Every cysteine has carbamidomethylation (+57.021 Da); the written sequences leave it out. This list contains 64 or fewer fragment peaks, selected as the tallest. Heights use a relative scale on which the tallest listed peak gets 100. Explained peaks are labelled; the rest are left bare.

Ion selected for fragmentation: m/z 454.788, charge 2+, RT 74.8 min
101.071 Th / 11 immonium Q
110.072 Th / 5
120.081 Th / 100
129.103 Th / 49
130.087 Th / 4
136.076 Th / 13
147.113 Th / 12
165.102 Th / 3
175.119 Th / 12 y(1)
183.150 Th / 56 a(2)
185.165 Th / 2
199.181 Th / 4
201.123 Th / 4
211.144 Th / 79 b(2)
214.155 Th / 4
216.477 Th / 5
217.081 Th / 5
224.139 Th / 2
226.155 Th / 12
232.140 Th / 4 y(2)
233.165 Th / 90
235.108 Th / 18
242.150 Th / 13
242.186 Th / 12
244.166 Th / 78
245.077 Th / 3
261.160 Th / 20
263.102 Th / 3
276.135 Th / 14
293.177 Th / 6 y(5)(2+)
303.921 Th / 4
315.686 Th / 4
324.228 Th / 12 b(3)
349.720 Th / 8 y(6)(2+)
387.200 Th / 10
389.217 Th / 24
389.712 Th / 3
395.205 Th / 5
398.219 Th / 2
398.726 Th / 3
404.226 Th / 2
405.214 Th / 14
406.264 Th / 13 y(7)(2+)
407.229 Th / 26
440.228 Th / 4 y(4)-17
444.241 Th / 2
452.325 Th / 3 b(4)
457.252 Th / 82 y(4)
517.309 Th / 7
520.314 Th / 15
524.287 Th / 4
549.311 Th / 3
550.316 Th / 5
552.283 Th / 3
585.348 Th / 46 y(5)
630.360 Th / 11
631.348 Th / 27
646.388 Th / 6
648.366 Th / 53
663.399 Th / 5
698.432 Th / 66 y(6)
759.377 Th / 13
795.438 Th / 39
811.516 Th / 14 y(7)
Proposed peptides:
* PLIKPQGR: almost certain
Monoisotopic mass: 907.5603 Da | Share of listed intensity explained: 35% | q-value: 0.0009

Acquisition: Species: Mus musculus. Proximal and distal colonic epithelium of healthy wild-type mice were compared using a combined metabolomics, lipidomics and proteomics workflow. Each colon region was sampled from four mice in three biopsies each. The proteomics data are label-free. Sample details: genotype: wild type; health: healthy. Peptides were produced with trypsin as the protease. For these measurements the instrument was Q Exactive HF-X and fragmentation was done by HCD.